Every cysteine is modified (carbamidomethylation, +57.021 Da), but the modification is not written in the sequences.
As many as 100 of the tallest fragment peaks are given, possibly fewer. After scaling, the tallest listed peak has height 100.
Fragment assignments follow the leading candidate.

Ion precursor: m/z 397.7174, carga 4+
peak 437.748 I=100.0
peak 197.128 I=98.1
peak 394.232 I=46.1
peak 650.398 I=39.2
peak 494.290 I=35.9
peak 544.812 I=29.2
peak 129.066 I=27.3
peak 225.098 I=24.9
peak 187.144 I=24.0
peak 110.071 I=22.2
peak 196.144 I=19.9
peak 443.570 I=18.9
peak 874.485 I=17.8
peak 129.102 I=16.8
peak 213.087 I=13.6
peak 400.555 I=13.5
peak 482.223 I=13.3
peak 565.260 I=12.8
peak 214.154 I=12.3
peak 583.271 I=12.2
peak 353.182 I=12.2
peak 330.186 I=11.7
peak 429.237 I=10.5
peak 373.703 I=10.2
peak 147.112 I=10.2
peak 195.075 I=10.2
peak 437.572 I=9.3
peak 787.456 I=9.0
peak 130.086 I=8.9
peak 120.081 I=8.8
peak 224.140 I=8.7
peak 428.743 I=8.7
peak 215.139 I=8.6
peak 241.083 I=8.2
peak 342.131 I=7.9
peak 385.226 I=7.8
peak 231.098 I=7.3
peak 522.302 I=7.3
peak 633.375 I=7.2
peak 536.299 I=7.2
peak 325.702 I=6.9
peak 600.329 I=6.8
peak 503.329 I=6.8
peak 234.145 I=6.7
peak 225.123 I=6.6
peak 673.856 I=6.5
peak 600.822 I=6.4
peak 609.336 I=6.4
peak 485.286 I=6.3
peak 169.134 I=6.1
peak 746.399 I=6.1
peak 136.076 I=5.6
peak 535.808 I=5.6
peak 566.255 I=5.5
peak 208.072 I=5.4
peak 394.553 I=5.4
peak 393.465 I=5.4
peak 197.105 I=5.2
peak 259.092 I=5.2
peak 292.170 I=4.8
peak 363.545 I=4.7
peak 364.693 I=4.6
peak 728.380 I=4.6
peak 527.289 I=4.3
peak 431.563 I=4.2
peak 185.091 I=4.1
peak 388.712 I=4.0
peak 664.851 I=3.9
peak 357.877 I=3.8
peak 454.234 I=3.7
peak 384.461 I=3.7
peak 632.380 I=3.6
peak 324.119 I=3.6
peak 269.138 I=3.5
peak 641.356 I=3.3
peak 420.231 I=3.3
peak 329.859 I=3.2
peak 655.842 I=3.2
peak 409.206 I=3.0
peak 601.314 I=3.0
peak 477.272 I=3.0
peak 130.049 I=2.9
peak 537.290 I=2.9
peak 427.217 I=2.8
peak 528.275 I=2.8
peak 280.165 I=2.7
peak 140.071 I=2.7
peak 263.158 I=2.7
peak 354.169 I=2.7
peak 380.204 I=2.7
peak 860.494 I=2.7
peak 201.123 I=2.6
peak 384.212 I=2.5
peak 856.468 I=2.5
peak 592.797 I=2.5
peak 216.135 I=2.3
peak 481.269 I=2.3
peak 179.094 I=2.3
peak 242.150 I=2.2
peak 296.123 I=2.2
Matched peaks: y(1) = 147.112, y(2) = 234.145, y(4) = 503.329, y(5) = 650.398, y(5)^2 = 325.702, y(6) = 787.456, y(6)^2 = 394.232, y(6)^3 = 263.158, y(7) = 874.485, y(7)^2 = 437.748, y(7)^3 = 292.170, y(8)^2 = 494.290, y(8)^3 = 329.859, y(9)^2 = 544.812, y(9)^3 = 363.545, y(10)^2 = 609.336, y(11)^2 = 673.856, b(2) = 242.150, y(1)-H2O = 129.102, y(1)-NH3 = 130.086, y(2)-H2O = 216.135, y(5)-H2O = 632.380, y(5)-NH3 = 633.375, y(6)-H2O^2 = 385.226, y(7)-H2O = 856.468, y(7)-H2O^2 = 428.743, y(7)-NH3^2 = 429.237, y(8)-H2O^2 = 485.286, y(9)-H2O^2 = 535.808, y(9)-NH3^2 = 536.299, y(10)-H2O^2 = 600.329, y(10)-NH3^2 = 600.822, y(11)-H2O^2 = 664.851, b(2)-H2O = 224.140, b(2)-NH3 = 225.123, b(3)-H2O = 353.182, b(3)-NH3 = 354.169, b(4)-H2O = 482.223, b(5)-H2O = 583.271, a(2) = 214.154, precursor-NH3^4 = 393.465, int TL-CO = 187.144, int SH-CO = 197.105, int TL-H2O = 197.128, int LS = 201.123, int ET-H2O = 213.087, int TL = 215.139, int SH = 225.098, int ET = 231.098, int EE-H2O = 241.083, int EE = 259.092, Imm-H = 110.071, Imm-F = 120.081
Putative peptide: QIEETLSHFRLSK (0.99)
Mods: none; Formula: C70H114N20O22; Calculated monoisotopic mass: 1586.8417 Da; Precursor mass error: -0.7 ppm; Share of listed intensity explained: 73%; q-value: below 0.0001; Organism: Mus musculus; Measured neutral mass: 1586.840 Da

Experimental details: The study's record names Homo sapiens and Mus musculus. Experimental condition: strain: C57BL/6; material: cerebellum; genotype: Sacs knockout; extract: whole tissue lysate (8 M urea); method: Orbitrap Exploris 480. Protein digestion was performed with trypsin. The experiment used HCD for fragmentation.